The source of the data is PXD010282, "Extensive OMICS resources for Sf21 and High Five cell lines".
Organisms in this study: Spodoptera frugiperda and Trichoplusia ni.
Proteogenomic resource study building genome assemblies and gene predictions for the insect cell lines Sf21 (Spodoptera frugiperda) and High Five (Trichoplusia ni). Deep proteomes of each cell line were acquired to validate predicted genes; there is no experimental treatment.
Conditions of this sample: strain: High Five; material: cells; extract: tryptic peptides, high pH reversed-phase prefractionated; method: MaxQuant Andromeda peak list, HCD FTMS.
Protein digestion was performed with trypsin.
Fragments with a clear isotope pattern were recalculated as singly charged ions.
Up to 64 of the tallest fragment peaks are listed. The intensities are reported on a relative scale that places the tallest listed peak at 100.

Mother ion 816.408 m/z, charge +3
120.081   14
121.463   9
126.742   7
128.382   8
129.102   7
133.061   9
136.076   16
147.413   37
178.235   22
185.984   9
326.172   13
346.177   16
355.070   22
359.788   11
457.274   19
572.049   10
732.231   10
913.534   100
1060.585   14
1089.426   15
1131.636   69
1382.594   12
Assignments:
913.53	y(8)
1131.64	y(10)
457.27	y(8)^2
1060.59	y(9)
120.08	Imm-F
326.17	internal PLD
129.10	y(1)-H2O
Top hit: LADNM[Oxidation]ENGDNIIAFPLDLQSLK (confidence 0.60)
Observed mass: 2446.202 Da